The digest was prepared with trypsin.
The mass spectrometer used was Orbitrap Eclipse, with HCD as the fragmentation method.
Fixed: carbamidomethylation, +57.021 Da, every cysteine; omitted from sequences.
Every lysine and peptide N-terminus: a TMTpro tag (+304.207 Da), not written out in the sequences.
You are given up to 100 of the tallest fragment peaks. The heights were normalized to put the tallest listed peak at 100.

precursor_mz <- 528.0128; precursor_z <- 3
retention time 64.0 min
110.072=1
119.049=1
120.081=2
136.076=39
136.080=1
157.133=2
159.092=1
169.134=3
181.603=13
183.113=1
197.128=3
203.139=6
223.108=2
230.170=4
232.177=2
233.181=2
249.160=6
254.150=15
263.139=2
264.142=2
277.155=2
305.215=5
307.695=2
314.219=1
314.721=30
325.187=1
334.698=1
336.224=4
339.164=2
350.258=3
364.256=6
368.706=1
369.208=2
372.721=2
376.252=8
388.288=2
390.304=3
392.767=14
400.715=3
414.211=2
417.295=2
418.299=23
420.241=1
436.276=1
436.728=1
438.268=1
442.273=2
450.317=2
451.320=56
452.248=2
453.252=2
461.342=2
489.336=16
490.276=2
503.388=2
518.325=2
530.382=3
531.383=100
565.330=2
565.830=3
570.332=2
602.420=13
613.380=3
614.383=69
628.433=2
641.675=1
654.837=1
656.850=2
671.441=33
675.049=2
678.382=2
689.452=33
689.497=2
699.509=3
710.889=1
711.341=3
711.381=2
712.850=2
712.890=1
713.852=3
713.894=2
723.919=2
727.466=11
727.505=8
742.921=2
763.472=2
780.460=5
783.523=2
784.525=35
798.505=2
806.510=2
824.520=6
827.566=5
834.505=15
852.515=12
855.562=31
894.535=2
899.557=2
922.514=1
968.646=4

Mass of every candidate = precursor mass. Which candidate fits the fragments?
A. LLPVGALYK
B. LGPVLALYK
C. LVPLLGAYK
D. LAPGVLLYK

Final answer: A, LLPVGALYK. Tally of matched b and y ions: 12 for A, 10 for B, 6 for C and 8 for D.

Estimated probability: 99%
Marked peaks: 136.076 = imm(Y); 169.134 = internal-PV-CO; 197.128 = internal-PV; 249.160 = internal-LY-CO; 254.150 = internal-PVG; 277.155 = internal-LY; 305.215 = intact tag; 307.695 = y2++; 325.187 = internal-PVGA; 390.304 = a1; 418.299 = b1; 438.268 = internal-PVGAL; 451.320 = y1; 503.388 = a2; 531.383 = b2; 614.383 = y2; 628.433 = b3; 699.509 = a4; 727.466 = y3; 727.505 = b4; 784.525 = b5; 798.505 = y4; 827.566 = a6; 855.562 = b6; 968.646 = b7